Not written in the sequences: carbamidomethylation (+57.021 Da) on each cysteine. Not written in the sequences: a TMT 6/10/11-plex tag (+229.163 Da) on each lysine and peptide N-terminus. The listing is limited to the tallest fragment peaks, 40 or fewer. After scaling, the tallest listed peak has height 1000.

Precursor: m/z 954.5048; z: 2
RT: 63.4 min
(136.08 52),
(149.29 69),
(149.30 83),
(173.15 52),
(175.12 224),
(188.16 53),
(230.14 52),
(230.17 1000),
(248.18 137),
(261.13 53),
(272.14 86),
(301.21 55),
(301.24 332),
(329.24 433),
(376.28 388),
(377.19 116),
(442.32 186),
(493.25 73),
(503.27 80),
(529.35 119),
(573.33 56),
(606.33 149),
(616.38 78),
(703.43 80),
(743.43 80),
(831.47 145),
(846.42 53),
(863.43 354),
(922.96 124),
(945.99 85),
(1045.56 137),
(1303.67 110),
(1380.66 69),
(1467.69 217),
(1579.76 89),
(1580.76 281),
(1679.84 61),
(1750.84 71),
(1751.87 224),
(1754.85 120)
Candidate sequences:
* VISSSQVDQEIGFNR, 99%
PTMs: only the fixed ones; Formula: C79[13C]4H135N22[15N]O28; Theoretical neutral mass: 1906.9951 Da; Error: -0.1 ppm; Intensity explained: 58%; Taxon: Mus musculus; Stretches of unproven order: V7-D8, Q9-E10, G12-N14
Fragment ions: y1 = 175.12, intact tag = 230.17, y2-NH3 = 272.14, a1 = 301.24, b1 = 329.24, b2 = 442.32, y4 = 493.25, b3 = 529.35, y5 = 606.33, b4 = 616.38, b5 = 703.43, b6 = 831.47, y7-NH3 = 846.42, y7 = 863.43, parent-NH3++ = 945.99, b8 = 1045.56, y14 = 1579.76

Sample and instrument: Organisms in this study: Homo sapiens and Mus musculus. Enzymatic digestion was performed using trypsin. Fragmentation = HCD.